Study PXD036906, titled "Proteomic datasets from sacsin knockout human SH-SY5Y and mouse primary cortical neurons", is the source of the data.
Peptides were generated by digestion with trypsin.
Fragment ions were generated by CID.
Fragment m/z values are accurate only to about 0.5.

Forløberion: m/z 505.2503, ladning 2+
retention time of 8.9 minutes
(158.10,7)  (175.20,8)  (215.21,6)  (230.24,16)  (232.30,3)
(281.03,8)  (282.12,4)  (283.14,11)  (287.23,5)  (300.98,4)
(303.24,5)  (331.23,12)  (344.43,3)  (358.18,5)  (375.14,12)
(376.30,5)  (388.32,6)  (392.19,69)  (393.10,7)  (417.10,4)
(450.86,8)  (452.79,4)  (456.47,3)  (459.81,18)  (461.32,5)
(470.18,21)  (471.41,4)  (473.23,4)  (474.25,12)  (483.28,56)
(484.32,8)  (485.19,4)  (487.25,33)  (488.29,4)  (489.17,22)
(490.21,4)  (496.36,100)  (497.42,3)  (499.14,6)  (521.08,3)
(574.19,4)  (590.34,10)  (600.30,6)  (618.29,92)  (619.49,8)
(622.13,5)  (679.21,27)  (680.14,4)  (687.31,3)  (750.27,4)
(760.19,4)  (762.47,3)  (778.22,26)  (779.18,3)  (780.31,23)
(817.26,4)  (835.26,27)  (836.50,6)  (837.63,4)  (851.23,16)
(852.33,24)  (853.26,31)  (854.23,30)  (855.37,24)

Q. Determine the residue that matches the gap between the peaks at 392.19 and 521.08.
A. For a gap of 128.89, the match is glutamate (E), with residue mass 129.04.

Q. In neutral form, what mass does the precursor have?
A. Evaluating 2 × (m/z − 1.00728) gives 1008.486 Da.

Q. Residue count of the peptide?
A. It has 7 residues.

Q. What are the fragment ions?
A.
175.20	y1 +R
392.19	y3 +C[+57.0215]G
521.08	y4 +E
622.13	y5 +T
679.21	y6 +G
331.23	b1 +[+229.1629]-T
388.32	b2 +G
489.17	b3 +T
618.29	b4 +E
778.22	b5 +C[+57.0215]
835.26	b6 +G
158.10	y1-NH3
375.14	y3-NH3
600.30	b4-H2O
817.26	b6-H2O
303.24	a1
461.32	a3
590.34	a4
496.36	precursor-H2O++
393.10	y3 M+1
490.21	b3 M+1
619.49	b4 M+1
680.14	y6 M+1
779.18	b5 M+1

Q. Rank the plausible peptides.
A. [+229.1629]-TGTEC[+57.0215]GR
Conf.: 0.99

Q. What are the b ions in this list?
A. b1, b2, b3, b4, b5 and b6.

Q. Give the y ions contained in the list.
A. y1, y3, y4, y5 and y6.

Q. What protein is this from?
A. Zinc finger protein 609 (Znf609, Q8BZ47), residues 1118 to 1124 (shared; other genes: 1).

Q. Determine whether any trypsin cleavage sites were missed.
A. None.